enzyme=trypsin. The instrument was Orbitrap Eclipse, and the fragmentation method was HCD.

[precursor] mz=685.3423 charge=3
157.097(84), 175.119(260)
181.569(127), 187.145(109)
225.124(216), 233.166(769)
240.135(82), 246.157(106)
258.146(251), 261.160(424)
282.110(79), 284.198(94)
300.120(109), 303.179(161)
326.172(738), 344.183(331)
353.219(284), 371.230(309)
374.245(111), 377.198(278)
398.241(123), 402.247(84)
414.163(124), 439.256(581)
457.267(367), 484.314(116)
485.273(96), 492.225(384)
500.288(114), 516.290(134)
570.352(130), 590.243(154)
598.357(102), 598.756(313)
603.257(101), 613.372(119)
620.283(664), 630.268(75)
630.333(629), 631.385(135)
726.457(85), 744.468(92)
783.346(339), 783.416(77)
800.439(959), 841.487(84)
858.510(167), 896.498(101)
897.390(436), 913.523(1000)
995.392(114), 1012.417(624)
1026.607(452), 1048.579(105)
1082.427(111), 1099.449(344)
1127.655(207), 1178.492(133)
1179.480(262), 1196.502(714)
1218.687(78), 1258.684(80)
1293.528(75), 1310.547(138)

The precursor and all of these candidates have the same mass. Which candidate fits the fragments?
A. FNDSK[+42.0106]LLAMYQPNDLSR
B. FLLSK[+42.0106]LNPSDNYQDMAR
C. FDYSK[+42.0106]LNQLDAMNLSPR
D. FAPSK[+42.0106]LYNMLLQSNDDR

The answer is B, FLLSK[+42.0106]LNPSDNYQDMAR. How many b and y ions match? 1 for A, 17 for B, 1 for C and 1 for D.

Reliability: 99%
What each peak is:
m/z 233.166: a2
m/z 1196.502: y10
m/z 620.283: y5
m/z 1012.417: y8
m/z 897.390: y7
m/z 261.160: b2
m/z 492.225: y4
m/z 1099.449: y9
m/z 783.346: y6
m/z 598.756: y10 2+
m/z 371.230: internal-LSK[+42.0106]
m/z 353.219: internal-LSK[+42.0106]-H2O
m/z 377.198: y3
m/z 1179.480: y10-NH3
m/z 175.119: y1
m/z 258.146: internal-SK[+42.0106]
m/z 858.510: b7
m/z 590.243: y10-NH3 2+
m/z 1310.547: y11
m/z 631.385: b5
m/z 1178.492: y10-H2O
m/z 414.163: internal-NPSD
m/z 398.241: internal-K[+42.0106]LN
m/z 613.372: b5-H2O
m/z 484.314: internal-LLSK[+42.0106]
m/z 995.392: y8-NH3
m/z 1082.427: y9-NH3
m/z 374.245: b3
m/z 300.120: internal-PSD
m/z 246.157: y2
m/z 603.257: y5-NH3
m/z 485.273: internal-SK[+42.0106]LN
m/z 284.198: internal-K[+42.0106]L
m/z 744.468: b6
m/z 726.457: b6-H2O
m/z 841.487: b7-NH3
m/z 240.135: internal-SK[+42.0106]-H2O
m/z 282.110: internal-PSD-H2O
m/z 1293.528: y11-NH3